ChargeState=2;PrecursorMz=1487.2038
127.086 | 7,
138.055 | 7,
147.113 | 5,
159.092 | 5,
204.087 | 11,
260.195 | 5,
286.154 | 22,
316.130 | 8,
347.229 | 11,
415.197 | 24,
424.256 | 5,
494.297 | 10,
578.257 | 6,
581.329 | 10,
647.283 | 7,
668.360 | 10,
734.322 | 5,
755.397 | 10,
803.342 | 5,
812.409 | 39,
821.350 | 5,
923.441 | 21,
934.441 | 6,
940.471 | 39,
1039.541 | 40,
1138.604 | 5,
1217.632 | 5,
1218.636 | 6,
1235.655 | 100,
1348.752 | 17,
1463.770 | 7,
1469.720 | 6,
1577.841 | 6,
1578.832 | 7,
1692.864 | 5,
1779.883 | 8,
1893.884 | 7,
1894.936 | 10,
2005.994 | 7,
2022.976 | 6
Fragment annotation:
ion	m/z
y1	147.113
imm W	159.092
y2	260.195
b2	286.154
internal WE	316.130
y3	347.229
b3	415.197
internal PVVQ	424.256
y4	494.297
b4	578.257
y5	581.329
b5-H2O	647.283
y6	668.360
b6-H2O	734.322
y7	755.397
y8	812.409
b7-H2O	821.350
y9-NH3	923.441
b8-H2O	934.441
y9	940.471
y10	1039.541
y11	1138.604
y12-H2O	1217.632
y12-NH3	1218.636
y12	1235.655
y13	1348.752
y14	1463.770
y15	1577.841
y15 13C	1578.832
y16	1692.864
y17	1779.883
y18	1893.884
Ranking:
1. VWEYSSSIQNSDNDLPVVQGSSSFSLK (90%)
Mods: none
Elemental formula: C130H197N33O47
Monoisotopic mass: 2972.4040 Da
Precursor error: -3.7 ppm
Matched intensity: 89%
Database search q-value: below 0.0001
Taxon: Homo sapiens

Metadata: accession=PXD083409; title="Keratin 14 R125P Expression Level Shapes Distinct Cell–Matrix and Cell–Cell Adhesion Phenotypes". Sample: Homo sapiens. The sample: material: integrin adhesion complexes from keratinocytes; time: 72 h culture; extract: DTBP-crosslinked integrin adhesion complex isolation, in-gel trypsin digestion. The peptides come from proteins digested with trypsin. Instrument for these spectra: Q Exactive HF.